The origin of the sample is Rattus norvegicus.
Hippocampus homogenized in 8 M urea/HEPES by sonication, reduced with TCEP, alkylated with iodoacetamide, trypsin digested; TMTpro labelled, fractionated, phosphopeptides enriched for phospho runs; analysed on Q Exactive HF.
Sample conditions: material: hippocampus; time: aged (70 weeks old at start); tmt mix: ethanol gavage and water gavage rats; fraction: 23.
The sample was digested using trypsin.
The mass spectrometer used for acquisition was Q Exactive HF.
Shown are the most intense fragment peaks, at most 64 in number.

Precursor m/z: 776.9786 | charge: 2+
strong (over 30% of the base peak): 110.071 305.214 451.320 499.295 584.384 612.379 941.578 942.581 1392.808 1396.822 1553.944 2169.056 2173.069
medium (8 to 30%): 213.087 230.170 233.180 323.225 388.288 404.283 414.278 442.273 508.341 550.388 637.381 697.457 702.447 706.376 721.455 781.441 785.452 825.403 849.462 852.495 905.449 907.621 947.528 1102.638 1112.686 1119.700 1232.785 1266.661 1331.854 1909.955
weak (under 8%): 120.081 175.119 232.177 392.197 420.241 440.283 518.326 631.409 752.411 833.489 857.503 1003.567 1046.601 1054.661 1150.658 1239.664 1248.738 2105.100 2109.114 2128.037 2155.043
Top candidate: [TMTpro]-HGIPFFVK[TMTpro] (99%)
PTMs: a TMTpro tag on the N-terminus and a TMTpro tag on K8 | Molecular formula: C64[13C]14H119N13[15N]4O15 | Bonds covered: 6 of 7 | Order not fixed by the main ion series: P4-F5
Assignments:
612.379,b3
499.295,b2
110.071,Imm-H
451.320,y1
941.578,y5
584.384,a3
305.214,whole tag
442.273,b1
697.457,y3
550.388,y2
414.278,a1
1102.638,b7
1003.567,b6
392.197,PFF internal
120.081,Imm-F
1054.661,y6